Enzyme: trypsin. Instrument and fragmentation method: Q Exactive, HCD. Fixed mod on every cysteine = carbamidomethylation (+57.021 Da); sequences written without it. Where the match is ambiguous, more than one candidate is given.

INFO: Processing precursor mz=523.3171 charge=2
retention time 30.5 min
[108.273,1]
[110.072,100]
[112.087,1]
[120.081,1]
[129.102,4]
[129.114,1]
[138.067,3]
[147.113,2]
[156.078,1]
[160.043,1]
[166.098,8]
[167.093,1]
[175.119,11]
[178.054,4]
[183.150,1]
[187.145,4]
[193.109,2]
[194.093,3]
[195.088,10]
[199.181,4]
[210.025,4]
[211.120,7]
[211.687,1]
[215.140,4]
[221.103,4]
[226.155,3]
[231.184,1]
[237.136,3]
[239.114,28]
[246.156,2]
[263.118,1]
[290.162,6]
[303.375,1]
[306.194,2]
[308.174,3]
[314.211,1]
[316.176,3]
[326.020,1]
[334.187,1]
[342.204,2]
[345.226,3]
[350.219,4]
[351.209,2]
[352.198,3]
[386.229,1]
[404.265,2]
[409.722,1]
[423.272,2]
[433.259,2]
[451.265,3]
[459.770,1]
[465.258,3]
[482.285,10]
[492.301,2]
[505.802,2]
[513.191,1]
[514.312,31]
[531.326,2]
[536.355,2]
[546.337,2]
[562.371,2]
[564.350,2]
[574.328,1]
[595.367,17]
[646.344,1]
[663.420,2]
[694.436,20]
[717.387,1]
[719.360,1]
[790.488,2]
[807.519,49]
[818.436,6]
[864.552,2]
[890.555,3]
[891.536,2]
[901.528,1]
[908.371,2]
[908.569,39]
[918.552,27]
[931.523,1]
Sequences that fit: {"HTLVLHVAR": "confident, 99%"}
Mods: none | Monoisotopic mass: 1044.6192 Da | Matched intensity: 73% | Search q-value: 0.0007 | Protein match: Protein-arginine deiminase type-4 (PADI4, Q9UM07) | Position in protein: 197-205 | Taxon: Homo sapiens | Neutral mass: 1044.620 Da | Cleavage: one end was not made by the enzyme | Residues whose order the peaks leave open: none
Identified fragments: immonium H at 110.07 | immonium R-NH3 at 112.09 | immonium R at 129.11 | y1 at 175.12 | internal TL-CO at 187.15 | a2 at 211.12 | internal TL at 215.14 | b2-H2O at 221.10 | internal HV at 237.14 | b2 at 239.11 | y2 at 246.16 | internal HVA at 308.17 | b3-H2O at 334.19 | b6-H2O²⁺ at 342.20 | y3 at 345.23 | internal VLH at 350.22 | b6²⁺ at 351.21 | b3 at 352.20 | y7²⁺ at 404.27 | a4 at 423.27 | b4-H2O at 433.26 | b4 at 451.27 | y4-NH3 at 465.26 | y4 at 482.29 | precursor-H2O²⁺ at 514.31 | a5 at 536.36 | b5-H2O at 546.34 | b5 at 564.35 | y5 at 595.37 | y6 at 694.44 | y7-NH3 at 790.49 | y7 at 807.52 | y8-H2O at 890.56 | y8-NH3 at 891.54 | y8 at 908.57